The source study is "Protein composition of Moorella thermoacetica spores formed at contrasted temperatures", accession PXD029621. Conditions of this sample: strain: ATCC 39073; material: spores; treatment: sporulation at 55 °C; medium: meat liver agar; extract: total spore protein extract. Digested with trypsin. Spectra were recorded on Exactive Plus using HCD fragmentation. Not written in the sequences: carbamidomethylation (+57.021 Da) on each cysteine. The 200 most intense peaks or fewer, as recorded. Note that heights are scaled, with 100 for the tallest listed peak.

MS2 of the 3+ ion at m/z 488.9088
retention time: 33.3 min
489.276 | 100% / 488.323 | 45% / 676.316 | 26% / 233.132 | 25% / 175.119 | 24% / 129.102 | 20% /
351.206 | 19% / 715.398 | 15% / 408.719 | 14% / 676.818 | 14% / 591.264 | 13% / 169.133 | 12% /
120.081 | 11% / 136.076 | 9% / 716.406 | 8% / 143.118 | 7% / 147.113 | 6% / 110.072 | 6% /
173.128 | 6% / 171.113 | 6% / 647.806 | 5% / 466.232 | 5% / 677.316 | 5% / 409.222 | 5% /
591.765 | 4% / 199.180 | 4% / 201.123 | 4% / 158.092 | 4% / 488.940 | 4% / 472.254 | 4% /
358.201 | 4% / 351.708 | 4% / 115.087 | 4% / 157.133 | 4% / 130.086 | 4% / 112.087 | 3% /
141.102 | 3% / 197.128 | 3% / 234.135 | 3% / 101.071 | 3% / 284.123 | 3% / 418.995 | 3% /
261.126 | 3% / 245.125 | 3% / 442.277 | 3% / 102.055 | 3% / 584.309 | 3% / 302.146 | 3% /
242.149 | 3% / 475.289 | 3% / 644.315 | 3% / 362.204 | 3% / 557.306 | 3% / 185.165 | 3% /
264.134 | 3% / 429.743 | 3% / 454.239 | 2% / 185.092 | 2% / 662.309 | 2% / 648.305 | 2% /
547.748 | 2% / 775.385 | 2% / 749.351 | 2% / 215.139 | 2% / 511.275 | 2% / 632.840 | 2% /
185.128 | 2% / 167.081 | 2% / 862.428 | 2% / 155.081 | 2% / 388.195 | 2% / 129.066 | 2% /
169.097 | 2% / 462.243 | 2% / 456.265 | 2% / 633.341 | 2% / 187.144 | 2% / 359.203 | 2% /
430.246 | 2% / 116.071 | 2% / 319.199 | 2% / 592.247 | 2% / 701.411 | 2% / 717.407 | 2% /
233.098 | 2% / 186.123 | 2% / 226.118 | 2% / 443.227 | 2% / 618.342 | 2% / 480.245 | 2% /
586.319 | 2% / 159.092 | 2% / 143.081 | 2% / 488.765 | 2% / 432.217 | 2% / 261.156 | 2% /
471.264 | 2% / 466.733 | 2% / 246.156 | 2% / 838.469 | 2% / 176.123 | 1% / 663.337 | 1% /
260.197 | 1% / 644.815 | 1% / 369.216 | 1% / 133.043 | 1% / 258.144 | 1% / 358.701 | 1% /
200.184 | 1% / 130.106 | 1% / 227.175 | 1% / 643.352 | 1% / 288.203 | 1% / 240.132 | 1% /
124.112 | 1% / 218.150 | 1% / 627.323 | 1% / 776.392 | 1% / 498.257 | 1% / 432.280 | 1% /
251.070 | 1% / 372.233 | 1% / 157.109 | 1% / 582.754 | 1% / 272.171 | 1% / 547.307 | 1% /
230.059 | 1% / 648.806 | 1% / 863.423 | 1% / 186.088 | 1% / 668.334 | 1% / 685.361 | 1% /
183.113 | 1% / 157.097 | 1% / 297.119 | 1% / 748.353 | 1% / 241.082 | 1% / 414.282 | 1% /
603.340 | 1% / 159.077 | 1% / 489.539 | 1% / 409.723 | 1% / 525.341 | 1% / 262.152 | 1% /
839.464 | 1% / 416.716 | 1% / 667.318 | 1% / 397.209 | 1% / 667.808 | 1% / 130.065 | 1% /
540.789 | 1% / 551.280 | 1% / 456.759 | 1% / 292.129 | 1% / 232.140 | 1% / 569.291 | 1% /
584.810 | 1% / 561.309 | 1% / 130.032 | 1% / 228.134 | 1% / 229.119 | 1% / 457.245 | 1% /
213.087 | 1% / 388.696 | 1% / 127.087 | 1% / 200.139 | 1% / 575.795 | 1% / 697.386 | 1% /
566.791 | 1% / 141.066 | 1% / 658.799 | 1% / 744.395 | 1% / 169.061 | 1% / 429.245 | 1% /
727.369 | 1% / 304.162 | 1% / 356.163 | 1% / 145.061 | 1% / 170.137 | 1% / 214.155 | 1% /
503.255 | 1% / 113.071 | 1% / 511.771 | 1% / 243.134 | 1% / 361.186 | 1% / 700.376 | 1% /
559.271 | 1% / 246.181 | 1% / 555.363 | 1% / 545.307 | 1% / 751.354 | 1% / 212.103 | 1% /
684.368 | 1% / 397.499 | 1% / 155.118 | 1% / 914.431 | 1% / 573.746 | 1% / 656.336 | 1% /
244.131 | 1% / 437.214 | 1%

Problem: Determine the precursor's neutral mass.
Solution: The m/z less the proton mass (1.00728), all multiplied by 3, is 1463.705 Da.

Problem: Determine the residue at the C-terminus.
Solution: Arginine, R.

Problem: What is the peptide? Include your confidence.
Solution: IGLSM(diox)DDLRQER
Confidence: high, 90%

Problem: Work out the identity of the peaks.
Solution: {"175.119": "y1+", "304.162": "y2+", "432.217": "y3+", "701.411": "y5+", "351.206": "y5++", "408.719": "y6++", "466.232": "y7++", "547.748": "y8++", "591.264": "y9++", "647.806": "y10++", "676.316": "y11++", "171.113": "b2+", "157.109": "y1-H2O+", "158.092": "y1-NH3+", "914.431": "y7-NH3+", "582.754": "y9-NH3++", "667.318": "y11-H2O++", "667.808": "y11-NH3++", "143.118": "a2+", "240.132": "int. GLS-H2O", "258.144": "int. GLS", "101.071": "Imm-Q", "102.055": "Imm-E", "112.087": "Imm-R-NH3", "176.123": "y1+ M+1", "351.708": "y5++ M+1", "409.222": "y6++ M+1", "409.723": "y6++ M+2", "466.733": "y7++ M+1", "591.765": "y9++ M+1", "648.305": "y10++ M+1", "648.806": "y10++ M+2", "676.818": "y11++ M+1", "677.316": "y11++ M+2"}

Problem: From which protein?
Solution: D-xylose-binding periplasmic protein (Moth_2022, Q2RGX1), residues 51 to 62.

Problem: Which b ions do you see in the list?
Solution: b2.